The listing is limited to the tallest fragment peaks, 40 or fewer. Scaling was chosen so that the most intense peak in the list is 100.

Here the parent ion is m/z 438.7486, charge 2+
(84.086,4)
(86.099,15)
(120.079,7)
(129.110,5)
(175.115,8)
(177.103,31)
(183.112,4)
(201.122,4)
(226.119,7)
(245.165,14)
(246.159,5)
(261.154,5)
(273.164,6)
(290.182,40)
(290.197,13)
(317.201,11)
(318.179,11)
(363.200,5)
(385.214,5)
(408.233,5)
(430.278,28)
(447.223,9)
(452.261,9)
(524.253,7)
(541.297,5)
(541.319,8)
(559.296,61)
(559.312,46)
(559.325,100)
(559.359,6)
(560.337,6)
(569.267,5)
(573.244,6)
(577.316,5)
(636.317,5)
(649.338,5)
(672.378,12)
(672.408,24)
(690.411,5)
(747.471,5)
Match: ISVKMGNK
Reliability: 0.45
Other possibilities: something unlisted (0.55)
Neutral mass: 875.483 Da
Annotation: 261.154 is y(2)+ | 318.179 is y(3)+ | 577.316 is y(5)+ | 201.122 is b(2)+ | 559.325 is b(5)+ | 183.112 is b(2)-H2O+ | 541.319 is b(5)-H2O+

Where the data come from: Taxonomy: Homo sapiens. Sample details: strain: induced pluripotent stem cell line 606A1, passage 46; material: cell lysate. Cleavage enzyme: trypsin. Source instrument: TripleTOF 5600.